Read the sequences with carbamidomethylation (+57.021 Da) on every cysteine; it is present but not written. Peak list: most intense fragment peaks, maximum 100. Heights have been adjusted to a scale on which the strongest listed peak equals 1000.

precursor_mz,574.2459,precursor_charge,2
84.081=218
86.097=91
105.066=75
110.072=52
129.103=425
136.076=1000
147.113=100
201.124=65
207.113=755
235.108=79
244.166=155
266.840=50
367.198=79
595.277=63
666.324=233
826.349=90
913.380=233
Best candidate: AYSCANNGYK
Confidence: firm, 99%
PTMs: only the fixed ones; Chemical formula: C48H70N14O17S; Protein's organism: Dreissena polymorpha; Measured neutral mass: 1146.477 Da; Order taken from the database: A1-Y2, G8-Y9
Ion assignments: 84.08 [K-NH3 immonium] | 129.10 [y1-H2O] | 136.08 [Y immonium] | 147.11 [y1] | 207.11 [a2] | 235.11 [b2] | 367.20 [y3] | 595.28 [y5] | 666.32 [y6] | 826.35 [y7] | 913.38 [y8]

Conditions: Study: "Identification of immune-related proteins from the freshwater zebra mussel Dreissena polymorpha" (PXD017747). The sample was sourced from Dreissena polymorpha. The proteins underwent trypsin digestion. Run on Q Exactive HF.